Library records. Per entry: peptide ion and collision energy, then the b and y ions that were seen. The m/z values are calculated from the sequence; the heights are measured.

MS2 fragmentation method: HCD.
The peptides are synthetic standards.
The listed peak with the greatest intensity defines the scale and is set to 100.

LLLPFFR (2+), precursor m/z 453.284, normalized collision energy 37
> 175.119 37 = y(1)+
> 227.175 57 = b(2)+
> 283.658 8 = y(4)++
> 322.187 7 = y(2)+
> 469.256 9 = y(3)+
> 566.309 100 = y(4)+
> 679.393 31 = y(5)+

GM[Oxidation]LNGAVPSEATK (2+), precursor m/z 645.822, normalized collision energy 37
> 147.113 6 = y(1)+
> 205.064 41 = b(2)+
> 248.160 7 = y(2)+
> 316.666 1 = y(6)++
> 318.148 4 = b(3)+
> 319.198 9 = y(3)+
> 430.230 3 = y(9)++
> 448.240 4 = y(4)+
> 535.272 5 = y(5)+
> 632.325 100 = y(6)+
> 731.393 16 = y(7)+
> 802.430 5 = y(8)+
> 859.452 14 = y(9)+
> 973.495 6 = y(10)+
> 1086.579 2 = y(11)+

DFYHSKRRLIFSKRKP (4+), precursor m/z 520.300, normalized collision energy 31
> 116.071 11 = y(1)+
> 263.103 5 = b(2)+
> 505.991 5 = y(12)+++
> 551.678 27 = y(13)+++
> 606.032 100 = y(14)+++
> 612.344 2 = b(14)+++
> 655.043 23 = b(15)+++
> 655.055 23 = y(15)+++

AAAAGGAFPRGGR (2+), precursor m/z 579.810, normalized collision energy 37
> 143.081 78 = b(2)+
> 175.119 30 = y(1)+
> 214.119 100 = b(3)+
> 285.156 9 = b(4)+
> 289.162 20 = y(3)+
> 345.196 11 = y(6)++
> 380.714 4 = y(7)++
> 399.199 17 = b(6)+
> 409.225 8 = y(8)++
> 437.736 17 = y(9)++
> 470.236 10 = b(7)+
> 473.254 36 = y(10)++
> 508.773 61 = y(11)++
> 542.316 17 = y(5)+
> 544.291 34 = y(12)++
> 689.384 5 = y(6)+
> 760.421 3 = y(7)+
> 817.443 8 = y(8)+
> 870.458 7 = b(10)+
> 874.464 31 = y(9)+
> 945.501 19 = y(10)+
> 984.501 8 = b(12)+
> 1016.538 8 = y(11)+

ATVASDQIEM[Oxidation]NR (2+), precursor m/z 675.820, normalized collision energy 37
> 173.092 78 = b(2)+
> 175.119 72 = y(1)+
> 272.160 57 = b(3)+
> 289.162 25 = y(2)+
> 343.198 17 = b(4)+
> 436.197 35 = y(3)+
> 565.240 78 = y(4)+
> 678.324 82 = y(5)+
> 806.383 60 = y(6)+
> 921.409 44 = y(7)+
> 1008.441 100 = y(8)+
> 1079.479 85 = y(9)+
> 1178.547 19 = y(10)+

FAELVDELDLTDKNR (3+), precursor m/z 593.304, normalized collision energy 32
> 175.119 17 = y(1)+
> 219.113 100 = b(2)+
> 289.162 10 = y(2)+
> 317.169 5 = y(5)++
> 348.155 45 = b(3)+
> 373.711 8 = y(6)++
> 417.257 40 = y(3)+
> 431.225 12 = y(7)++
> 461.239 12 = b(4)+
> 487.767 21 = y(8)++
> 532.284 22 = y(4)+
> 552.288 28 = y(9)++
> 609.802 90 = y(10)++
> 633.331 53 = y(5)+
> 659.336 96 = y(11)++
> 715.878 53 = y(12)++
> 746.416 51 = y(6)+
> 780.399 68 = y(13)++
> 815.918 48 = y(14)++
> 861.442 79 = y(7)+
> 974.527 45 = y(8)+
> 1103.569 22 = y(9)+
> 1218.596 56 = y(10)+
> 1317.664 16 = y(11)+

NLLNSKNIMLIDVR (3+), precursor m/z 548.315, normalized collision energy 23
> 175.119 1 = y(1)+
> 228.134 30 = b(2)+
> 251.653 2 = y(4)++
> 274.187 25 = y(2)+
> 308.195 7 = y(5)++
> 335.698 1 = b(6)++
> 341.218 13 = b(3)+
> 373.715 6 = y(6)++
> 389.214 14 = y(3)+
> 392.719 3 = b(7)++
> 430.257 1 = y(7)++
> 449.261 11 = b(8)++
> 455.261 2 = b(4)+
> 487.279 1 = y(8)++
> 502.298 33 = y(4)+
> 514.781 9 = b(9)++
> 551.326 2 = y(9)++
> 571.324 8 = b(10)++
> 594.842 6 = y(10)++
> 615.382 52 = y(5)+
> 627.866 2 = b(11)++
> 651.864 43 = y(11)++
> 670.388 4 = b(6)+
> 685.379 1 = b(12)++
> 708.406 100 = y(12)++
> 746.423 23 = y(6)+
> 764.948 3 = y(13)++
> 784.431 14 = b(7)+
> 859.507 1 = y(7)+
> 897.515 18 = b(8)+
> 973.550 2 = y(8)+
> 1028.556 8 = b(9)+
> 1101.645 1 = y(9)+
> 1141.640 2 = b(10)+

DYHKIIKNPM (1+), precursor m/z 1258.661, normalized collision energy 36
> 247.111 4 = y(2)+
> 361.154 3 = y(3)+
> 416.156 51 = b(3)+
> 489.249 4 = y(4)+
> 544.251 71 = b(4)+
> 602.333 2 = y(5)+
> 657.336 100 = b(5)+
> 715.417 2 = y(6)+
> 770.420 42 = b(6)+
> 843.512 3 = y(7)+
> 898.515 7 = b(7)+
> 980.571 2 = y(8)+
> 1012.557 16 = b(8)+
> 1109.610 1 = b(9)+
> 1143.634 1 = y(9)+

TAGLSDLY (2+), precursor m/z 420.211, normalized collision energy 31
> 173.092 13 = b(2)+
> 182.081 100 = y(1)+
> 230.114 16 = b(3)+
> 295.165 5 = y(2)+
> 343.198 3 = b(4)+
> 430.230 1 = b(5)+
> 545.257 11 = b(6)+
> 658.341 7 = b(7)+

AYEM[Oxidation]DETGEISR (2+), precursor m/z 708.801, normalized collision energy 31
> 175.119 15 = y(1)+
> 235.108 50 = b(2)+
> 262.151 40 = y(2)+
> 364.150 19 = b(3)+
> 375.235 32 = y(3)+
> 504.278 10 = y(4)+
> 511.186 6 = b(4)+
> 527.229 8 = y(9)++
> 561.299 73 = y(5)+
> 591.751 7 = y(10)++
> 626.213 4 = b(5)+
> 662.347 92 = y(6)+
> 673.282 8 = y(11)++
> 791.389 48 = y(7)+
> 906.416 100 = y(8)+
> 1042.367 1 = b(9)+
> 1053.452 46 = y(9)+
> 1182.494 30 = y(10)+